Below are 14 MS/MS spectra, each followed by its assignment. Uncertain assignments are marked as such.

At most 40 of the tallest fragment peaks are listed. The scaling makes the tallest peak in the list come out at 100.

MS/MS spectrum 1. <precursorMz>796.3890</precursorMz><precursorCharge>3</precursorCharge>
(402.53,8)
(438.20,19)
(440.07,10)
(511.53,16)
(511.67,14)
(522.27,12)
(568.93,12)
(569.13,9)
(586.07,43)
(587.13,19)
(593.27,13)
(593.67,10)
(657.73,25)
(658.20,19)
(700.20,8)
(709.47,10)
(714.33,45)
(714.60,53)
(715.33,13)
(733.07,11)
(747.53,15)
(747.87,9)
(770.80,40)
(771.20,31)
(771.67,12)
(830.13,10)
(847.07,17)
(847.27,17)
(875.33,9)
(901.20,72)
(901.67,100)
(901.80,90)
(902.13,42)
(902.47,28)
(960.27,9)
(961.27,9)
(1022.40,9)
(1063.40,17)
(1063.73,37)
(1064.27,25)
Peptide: [TMTpro]-EQQNAFYEILNM[Oxidation]PNLNE [good, 90%]
Matched peaks: y5-17 = 569.13; y5 = 586.07; y5 M+1 = 587.13; b8(2+) = 657.73; b9(2+) = 714.60; y6 = 733.07; b10(2+) = 770.80; y7-17 = 830.13; y7 = 847.27; b5 = 875.33; b12(2+) = 901.67; y8 = 960.27; b6 = 1022.40; b15(2+) = 1063.73

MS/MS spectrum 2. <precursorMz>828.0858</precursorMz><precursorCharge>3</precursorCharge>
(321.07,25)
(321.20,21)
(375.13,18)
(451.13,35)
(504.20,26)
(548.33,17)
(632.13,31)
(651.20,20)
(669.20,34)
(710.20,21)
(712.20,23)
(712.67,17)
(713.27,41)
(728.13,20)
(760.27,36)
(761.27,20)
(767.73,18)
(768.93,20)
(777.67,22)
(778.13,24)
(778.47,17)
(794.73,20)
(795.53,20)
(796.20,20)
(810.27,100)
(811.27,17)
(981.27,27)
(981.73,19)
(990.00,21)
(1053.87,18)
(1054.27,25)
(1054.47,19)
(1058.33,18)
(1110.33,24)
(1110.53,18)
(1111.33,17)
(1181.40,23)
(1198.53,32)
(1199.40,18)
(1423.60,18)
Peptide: [TMTpro]-EFTEAVEAK[Glutaryl]QVAQQEAER isolated at M+1 [good, 90%]
Matched peaks: y3 = 375.13; y4 = 504.20; y5 = 632.13; y10(2+) = 651.20; b9(2+) = 712.20; y6 = 760.27; y6 M+1 = 761.27; b10-17(2+) or b10-18(2+) = 767.73; b6 = 981.27; b14(2+) = 990.00; b15(2+) = 1054.27; y9 = 1058.33; b7 = 1110.33; b8 = 1181.40; b9 = 1423.60

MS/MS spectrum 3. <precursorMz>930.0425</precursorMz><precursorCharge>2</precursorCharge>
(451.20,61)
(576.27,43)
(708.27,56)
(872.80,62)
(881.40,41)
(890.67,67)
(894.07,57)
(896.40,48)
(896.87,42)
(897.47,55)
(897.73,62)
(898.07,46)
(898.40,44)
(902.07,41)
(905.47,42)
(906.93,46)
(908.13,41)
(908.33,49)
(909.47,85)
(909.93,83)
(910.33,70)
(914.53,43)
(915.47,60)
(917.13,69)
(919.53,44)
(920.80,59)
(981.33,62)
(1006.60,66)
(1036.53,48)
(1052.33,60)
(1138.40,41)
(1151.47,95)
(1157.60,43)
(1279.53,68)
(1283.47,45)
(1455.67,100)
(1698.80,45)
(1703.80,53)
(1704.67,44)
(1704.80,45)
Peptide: [TMTpro]-VTAYK[Glutaryl]AVQEK[TMTpro] [good, 90%]
Matched peaks: y1 = 451.20; b3 = 576.27; y3 = 708.27; prec-18(2+) = 920.80; b5 = 981.33; b6 = 1052.33; b7 = 1151.47; b8 = 1279.53; y7 = 1283.47; y9 = 1455.67

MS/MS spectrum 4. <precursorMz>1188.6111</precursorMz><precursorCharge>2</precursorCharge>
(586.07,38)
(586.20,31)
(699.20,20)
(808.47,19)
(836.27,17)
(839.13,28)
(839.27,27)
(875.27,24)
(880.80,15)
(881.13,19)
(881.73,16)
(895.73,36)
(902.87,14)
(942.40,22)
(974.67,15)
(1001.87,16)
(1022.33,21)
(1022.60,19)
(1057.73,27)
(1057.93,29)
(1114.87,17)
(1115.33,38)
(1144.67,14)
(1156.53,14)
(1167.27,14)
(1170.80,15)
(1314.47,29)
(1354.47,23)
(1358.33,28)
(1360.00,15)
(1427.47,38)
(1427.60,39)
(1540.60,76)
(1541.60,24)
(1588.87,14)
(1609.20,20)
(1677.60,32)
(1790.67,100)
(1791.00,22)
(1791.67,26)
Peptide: [TMTpro]-EQQNAFYEILHLPNLNE [firm, 99%]
Matched peaks: y5 = 586.07; y6 = 699.20; y7 = 836.27; b11(2+) = 839.27; b5 = 875.27; b12(2+) = 895.73; b6 = 1022.33; b15(2+) = 1057.93; b16(2+) = 1115.33; b7-18 = 1167.27; b8 = 1314.47; y11 = 1354.47; b9 = 1427.60; b10 = 1540.60; b10 M+1 = 1541.60; b11 = 1677.60; b12 = 1790.67

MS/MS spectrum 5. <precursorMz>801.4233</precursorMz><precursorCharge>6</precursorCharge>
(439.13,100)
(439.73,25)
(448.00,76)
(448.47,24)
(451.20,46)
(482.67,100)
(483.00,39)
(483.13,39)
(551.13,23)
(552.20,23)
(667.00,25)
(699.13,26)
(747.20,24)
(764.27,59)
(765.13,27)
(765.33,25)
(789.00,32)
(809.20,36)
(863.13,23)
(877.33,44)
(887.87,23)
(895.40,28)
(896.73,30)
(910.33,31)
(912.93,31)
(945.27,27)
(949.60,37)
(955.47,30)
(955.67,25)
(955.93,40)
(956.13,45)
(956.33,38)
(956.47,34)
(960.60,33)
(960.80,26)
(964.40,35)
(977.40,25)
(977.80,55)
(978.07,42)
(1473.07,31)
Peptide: [TMTpro]-VFVGGLSPDTSEEQIK[TMTpro]EYFGAFGEIENIELPMDTK[TMTpro] isolated at M+1 [good, 90%]
Matched peaks: y1 = 451.20; b2 = 551.13; y2 = 552.20; y10(2+) or b12(2+) = 747.20; b5 = 764.27; b5 M+1 = 765.13; b6 = 877.33; y5 = 895.40; b7 = 964.40

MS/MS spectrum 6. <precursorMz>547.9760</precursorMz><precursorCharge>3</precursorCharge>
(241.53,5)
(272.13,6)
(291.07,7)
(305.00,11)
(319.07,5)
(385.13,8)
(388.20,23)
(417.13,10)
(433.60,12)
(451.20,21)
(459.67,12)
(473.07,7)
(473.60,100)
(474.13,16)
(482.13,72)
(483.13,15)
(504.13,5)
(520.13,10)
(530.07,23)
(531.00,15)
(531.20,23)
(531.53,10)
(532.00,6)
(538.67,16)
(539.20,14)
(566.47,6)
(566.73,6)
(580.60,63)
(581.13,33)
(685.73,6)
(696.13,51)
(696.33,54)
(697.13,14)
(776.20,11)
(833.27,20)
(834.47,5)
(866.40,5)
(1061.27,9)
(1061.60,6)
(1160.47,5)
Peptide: [TMTpro]-IGGN[Deamidated]EGIDVPIPR [good, 95%]
Matched peaks: y4(2+) = 241.53; y2 = 272.13; y5(2+) = 291.07; y3 = 385.13; b6(2+) = 417.13; y8(2+) = 433.60; b7(2+) = 473.60; y4 = 482.13; y4 M+1 = 483.13; a3 = 504.13; b8(2+) = 531.20; b9(2+) = 580.60; y5 = 581.13; b11(2+) = 685.73; y6 = 696.33; b5 = 776.20; b6 = 833.27; b6 M+1 = 834.47; y8 = 866.40; b8 = 1061.27; b9 = 1160.47

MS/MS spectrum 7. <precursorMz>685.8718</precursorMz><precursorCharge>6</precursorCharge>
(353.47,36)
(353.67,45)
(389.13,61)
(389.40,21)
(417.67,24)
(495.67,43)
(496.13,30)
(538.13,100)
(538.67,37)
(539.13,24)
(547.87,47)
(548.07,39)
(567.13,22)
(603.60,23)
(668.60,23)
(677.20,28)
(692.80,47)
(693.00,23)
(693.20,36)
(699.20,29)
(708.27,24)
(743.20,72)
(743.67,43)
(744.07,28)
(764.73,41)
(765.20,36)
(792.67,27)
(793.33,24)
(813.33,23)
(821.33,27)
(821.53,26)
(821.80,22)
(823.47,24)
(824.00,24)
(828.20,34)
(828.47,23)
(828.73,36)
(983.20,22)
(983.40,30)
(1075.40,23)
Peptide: [TMTpro]-AMQAAGQIPATALLPTMTPDGLAVTPTPVPVVGSQM[Oxidation]TR isolated at M+1 [tentative, 55%]
Matched peaks: y13(2+) = 693.00; y14(2+) = 743.67; y16(2+) = 828.73; b8 = 1075.40

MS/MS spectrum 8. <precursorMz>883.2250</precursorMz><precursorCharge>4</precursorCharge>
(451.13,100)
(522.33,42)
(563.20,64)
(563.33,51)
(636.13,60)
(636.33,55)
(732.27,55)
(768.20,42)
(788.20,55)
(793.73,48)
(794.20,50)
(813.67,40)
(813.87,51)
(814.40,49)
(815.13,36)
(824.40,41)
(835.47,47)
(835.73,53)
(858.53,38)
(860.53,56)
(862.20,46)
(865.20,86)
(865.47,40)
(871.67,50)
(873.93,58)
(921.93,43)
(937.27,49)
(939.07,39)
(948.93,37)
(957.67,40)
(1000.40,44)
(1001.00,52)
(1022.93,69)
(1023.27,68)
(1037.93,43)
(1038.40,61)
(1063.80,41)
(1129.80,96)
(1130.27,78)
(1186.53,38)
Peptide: [TMTpro]-IQEIIEQLDVTTSEYEK[TMTpro]EK[Glutaryl]LNER [speculative, 30%]
Matched peaks: b11(2+) = 794.20; y11(2+) = 921.93; y13(2+) = 1022.93; y22(3+) or b20(3+) = 1038.40; y15(2+) = 1130.27; y16(2+) = 1186.53

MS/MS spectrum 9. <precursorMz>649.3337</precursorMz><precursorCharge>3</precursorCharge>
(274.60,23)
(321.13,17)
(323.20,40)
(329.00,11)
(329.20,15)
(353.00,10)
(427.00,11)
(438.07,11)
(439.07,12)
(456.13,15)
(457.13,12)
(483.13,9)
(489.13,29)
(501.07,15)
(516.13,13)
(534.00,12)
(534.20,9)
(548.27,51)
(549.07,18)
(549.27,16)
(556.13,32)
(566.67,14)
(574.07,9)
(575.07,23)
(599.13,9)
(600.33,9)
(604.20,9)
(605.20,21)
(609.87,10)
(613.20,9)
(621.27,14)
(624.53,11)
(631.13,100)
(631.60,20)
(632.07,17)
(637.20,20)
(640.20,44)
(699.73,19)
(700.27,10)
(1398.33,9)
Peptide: no peptide assigned

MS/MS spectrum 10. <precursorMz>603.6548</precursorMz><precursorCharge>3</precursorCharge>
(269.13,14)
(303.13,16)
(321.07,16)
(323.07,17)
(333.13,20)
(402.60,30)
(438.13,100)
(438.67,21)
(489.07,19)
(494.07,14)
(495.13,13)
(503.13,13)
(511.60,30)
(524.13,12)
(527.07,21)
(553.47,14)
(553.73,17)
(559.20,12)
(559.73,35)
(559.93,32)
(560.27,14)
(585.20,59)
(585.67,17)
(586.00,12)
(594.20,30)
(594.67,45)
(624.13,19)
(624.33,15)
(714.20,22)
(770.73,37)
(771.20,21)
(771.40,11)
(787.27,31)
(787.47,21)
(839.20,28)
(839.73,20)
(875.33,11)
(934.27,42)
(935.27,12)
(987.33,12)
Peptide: [TMTpro]-EQQNAFYEILHL [firm, 99%]
Matched peaks: y2 = 269.13; b4(2+) = 402.60; b5(2+) = 438.13; b6(2+) = 511.60; y9(2+) = 559.93; y5 or y10(2+) = 624.13; b9(2+) = 714.20; b10(2+) = 770.73; y6 = 787.27; b11(2+) = 839.20; b5 = 875.33; y7 = 934.27; y7 M+1 = 935.27

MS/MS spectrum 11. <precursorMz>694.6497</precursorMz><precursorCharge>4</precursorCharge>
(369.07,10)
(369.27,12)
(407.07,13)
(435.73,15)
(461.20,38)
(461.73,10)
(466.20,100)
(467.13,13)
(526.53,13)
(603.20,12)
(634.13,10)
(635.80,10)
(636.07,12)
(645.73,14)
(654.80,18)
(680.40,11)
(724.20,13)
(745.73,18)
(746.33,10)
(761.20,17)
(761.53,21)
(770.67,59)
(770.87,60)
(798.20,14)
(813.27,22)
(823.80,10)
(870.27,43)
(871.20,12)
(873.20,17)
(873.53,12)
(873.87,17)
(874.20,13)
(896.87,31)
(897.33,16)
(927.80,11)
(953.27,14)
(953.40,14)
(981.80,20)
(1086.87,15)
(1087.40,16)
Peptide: [TMTpro]-K[TMTpro]LASQGDSISS[Dehydrated]QLGPIHPPPR [speculative, 35%]; [TMTpro]-K[TMTpro]LASQGDS[Dehydrated]ISSQLGPIHPPPR [speculative, 20%]; [TMTpro]-K[TMTpro]LAS[Dehydrated]QGDSISSQLGPIHPPPR [speculative, 15%]; [TMTpro]-K[TMTpro]LASQGDSIS[Dehydrated]SQLGPIHPPPR [speculative, 10%]
The peaks do not settle the modification site.
Matched peaks, assuming the first: y3 = 369.07; y7(2+) = 407.07; y8(2+) = 435.73; b3(2+) or y13(3+) = 461.20; y4 = 466.20; y4 M+1 = 467.13; y5 = 603.20; y12(2+) = 634.13; b7(2+) = 654.80; y20(3+) = 680.40; b17(3+) = 770.87; b10(2+) = 798.20; y7 = 813.27; b11-18(2+) = 823.80; y8 = 870.27; y8 M+1 = 871.20; b12(2+) = 896.87; y18(2+) = 927.80; b13(2+) = 953.27; b14(2+) = 981.80; b16(2+) = 1087.40

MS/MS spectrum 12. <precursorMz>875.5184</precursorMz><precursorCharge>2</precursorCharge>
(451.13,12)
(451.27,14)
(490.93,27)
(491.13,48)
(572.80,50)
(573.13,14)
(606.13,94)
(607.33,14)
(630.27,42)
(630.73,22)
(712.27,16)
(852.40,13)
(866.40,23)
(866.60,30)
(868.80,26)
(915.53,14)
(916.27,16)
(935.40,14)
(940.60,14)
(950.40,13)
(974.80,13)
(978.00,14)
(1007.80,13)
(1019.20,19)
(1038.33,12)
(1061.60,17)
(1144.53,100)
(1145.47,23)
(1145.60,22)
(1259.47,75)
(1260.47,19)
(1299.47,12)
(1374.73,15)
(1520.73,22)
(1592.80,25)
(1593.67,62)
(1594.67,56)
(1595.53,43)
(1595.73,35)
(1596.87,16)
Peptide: [TMTpro]-ADN[Deamidated]K[TMTpro]FNK[TMTpro] [firm, 98%]
Matched peaks: y1 = 451.27; b2 = 491.13; y4(2+) = 572.80; b3 = 606.13; y5(2+) = 630.27; y3 = 712.27; prec-18(2+) = 866.60; b4 = 1038.33; y4 = 1144.53; y4 M+1 = 1145.47; y5 = 1259.47; y5 M+1 = 1260.47; b6 = 1299.47; y6 = 1374.73

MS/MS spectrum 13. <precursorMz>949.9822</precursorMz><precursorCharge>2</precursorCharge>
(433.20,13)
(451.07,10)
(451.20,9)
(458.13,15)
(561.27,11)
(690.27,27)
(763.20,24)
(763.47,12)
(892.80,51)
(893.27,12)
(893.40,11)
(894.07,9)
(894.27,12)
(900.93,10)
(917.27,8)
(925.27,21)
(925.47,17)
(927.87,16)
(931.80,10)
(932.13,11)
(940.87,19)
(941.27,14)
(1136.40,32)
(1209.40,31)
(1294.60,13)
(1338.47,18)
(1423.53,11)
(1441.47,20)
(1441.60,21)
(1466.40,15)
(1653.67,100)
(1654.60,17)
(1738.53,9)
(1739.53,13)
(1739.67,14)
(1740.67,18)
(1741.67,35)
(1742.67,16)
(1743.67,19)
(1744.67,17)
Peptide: [TMTpro]-QQEGFK[Glutaryl]GTFPDAR [good, 90%]
Matched peaks: b1 = 433.20; y4 = 458.13; b2 = 561.27; b3 = 690.27; y7 = 763.20; prec-18(2+) = 940.87; b6 = 1136.40; y10 = 1209.40; b8 = 1294.60; y11 = 1338.47; b9-18 = 1423.53; b9 = 1441.60; y12 = 1466.40; b11 = 1653.67; b11 M+1 = 1654.60

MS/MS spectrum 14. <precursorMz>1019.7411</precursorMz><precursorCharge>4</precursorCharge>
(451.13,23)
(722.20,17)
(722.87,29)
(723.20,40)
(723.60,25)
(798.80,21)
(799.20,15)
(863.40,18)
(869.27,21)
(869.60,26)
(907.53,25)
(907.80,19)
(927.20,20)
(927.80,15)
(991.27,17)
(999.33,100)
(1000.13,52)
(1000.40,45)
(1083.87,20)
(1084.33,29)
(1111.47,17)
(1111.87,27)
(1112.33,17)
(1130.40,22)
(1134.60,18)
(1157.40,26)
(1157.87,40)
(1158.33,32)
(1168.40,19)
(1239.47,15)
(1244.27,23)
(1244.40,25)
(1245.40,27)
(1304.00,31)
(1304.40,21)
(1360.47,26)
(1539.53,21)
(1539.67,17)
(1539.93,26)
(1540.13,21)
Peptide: none found

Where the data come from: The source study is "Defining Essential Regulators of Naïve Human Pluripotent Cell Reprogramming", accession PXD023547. Sample: Homo sapiens. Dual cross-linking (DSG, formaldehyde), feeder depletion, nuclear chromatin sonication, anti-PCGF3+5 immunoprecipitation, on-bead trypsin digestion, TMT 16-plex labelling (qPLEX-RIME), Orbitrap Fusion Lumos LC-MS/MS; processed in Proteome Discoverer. Recorded for this sample: material: pluripotent stem cell chromatin; extract: anti-PCGF3+5 chromatin immunoprecipitation (RIME). Digested with trypsin. Run on Orbitrap Fusion Lumos, fragmented with CID. Low-resolution MS/MS; allow 0.5 m/z on fragment masses.